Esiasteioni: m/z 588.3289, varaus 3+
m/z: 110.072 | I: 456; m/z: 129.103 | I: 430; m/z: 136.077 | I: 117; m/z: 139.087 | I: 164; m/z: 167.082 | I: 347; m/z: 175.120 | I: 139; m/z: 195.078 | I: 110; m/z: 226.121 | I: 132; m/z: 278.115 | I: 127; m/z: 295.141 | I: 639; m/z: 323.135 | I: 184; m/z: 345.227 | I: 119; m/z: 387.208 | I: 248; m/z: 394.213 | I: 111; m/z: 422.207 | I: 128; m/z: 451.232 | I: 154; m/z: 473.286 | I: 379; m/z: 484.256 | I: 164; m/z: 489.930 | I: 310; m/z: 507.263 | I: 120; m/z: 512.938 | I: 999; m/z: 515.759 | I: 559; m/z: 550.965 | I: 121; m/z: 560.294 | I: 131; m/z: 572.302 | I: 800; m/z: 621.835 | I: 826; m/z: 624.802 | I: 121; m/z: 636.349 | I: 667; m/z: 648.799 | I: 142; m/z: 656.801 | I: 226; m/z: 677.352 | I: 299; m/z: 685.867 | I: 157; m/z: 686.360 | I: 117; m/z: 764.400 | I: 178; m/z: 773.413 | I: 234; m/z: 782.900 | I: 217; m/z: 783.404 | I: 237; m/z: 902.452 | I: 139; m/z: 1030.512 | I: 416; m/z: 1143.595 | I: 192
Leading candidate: ILS[Dehydrated]PQVLGAEHYQVAR
Match probability: 0.85
Intensity explained: 74% | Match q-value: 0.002 | From protein: ATP synthase subunit beta (atpD, A0A8S0XAE2) | Location: 347-362 | Precursor neutral mass: 1761.965 Da | Order not shown by the fragments: G8-A9, V14-A15
Ion assignments: imm(H) 110.072; imm(Y) 136.077; S[Dehydrated]P-CO internal 139.087; S[Dehydrated]P internal 167.082; y1 175.120; PQ internal 226.121; S[Dehydrated]PQ internal 295.141; y3 345.227; y6(2+) 387.208; S[Dehydrated]PQV internal 394.213; y4 473.286; y13(3+) 489.930; y14(3+) 512.938; y9(2+) 515.759; y10(2+) 572.302; y11(2+) 621.835; y5 636.349; y12-NH3(2+) 677.352; y12(2+) 685.867; y6 773.413; y7 902.452; y9 1030.512; y10 1143.595

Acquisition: This sample is of Acididesulfobacillus acetoxydans origin. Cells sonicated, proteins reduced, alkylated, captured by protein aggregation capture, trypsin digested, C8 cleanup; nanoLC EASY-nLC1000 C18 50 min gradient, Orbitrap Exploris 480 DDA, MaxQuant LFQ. Experimental condition: strain: DSM 29876; material: cells; medium: anoxic basal medium with glycerol and yeast extract; time: mid-exponential phase; treatment: sulfate as electron acceptor (20 mM sulfate). The peptides result from digestion with trypsin. The instrument was Orbitrap Exploris 480, and the fragmentation method was HCD.